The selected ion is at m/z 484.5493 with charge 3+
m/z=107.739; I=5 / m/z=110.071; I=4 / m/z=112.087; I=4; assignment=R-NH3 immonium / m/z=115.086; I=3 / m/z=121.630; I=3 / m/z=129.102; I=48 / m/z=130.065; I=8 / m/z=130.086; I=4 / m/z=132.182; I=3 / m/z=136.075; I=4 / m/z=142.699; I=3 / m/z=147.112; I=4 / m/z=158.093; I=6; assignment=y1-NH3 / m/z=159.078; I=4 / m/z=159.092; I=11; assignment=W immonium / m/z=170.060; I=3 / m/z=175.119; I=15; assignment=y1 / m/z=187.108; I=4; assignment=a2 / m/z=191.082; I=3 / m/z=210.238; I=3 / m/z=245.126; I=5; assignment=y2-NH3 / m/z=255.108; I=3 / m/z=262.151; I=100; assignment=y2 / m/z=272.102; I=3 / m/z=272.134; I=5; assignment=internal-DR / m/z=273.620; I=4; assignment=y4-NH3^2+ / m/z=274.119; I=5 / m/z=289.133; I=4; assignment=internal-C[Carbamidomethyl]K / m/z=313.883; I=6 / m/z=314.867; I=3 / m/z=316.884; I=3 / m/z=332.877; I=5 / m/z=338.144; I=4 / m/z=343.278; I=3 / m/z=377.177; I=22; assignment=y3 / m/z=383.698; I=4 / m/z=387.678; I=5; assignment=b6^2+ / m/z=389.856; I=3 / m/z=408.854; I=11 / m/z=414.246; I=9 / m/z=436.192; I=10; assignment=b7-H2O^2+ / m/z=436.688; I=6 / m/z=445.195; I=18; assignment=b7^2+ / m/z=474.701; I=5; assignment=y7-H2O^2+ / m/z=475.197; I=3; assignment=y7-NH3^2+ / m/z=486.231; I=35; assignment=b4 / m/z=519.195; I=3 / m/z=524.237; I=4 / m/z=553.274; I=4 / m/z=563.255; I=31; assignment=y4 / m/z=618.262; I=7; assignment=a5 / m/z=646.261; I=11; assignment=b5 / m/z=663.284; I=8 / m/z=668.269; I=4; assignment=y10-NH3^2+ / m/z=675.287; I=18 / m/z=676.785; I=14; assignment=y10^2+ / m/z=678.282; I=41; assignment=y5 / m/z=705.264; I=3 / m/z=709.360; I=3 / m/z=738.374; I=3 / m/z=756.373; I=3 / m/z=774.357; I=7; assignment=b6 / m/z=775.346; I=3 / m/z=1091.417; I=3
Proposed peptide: VDRDC[Carbamidomethyl]KDWDSR (very strong, 99%)
Modified residues: carbamidomethylation on C5
Molecular formula: C58H90N20O22S
Error: +0.1 ppm
Intensity explained: 62%
Bonds covered: 8 of 10
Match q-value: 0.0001

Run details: The sample under study is from Aspergillus brasiliensis CBS 101740. Recorded for this sample: strain: CBS 101740; material: conidia; treatment: untreated control; dose: 0 J/cm2. Digestion protease: trypsin. Instrument used: Q Exactive HF.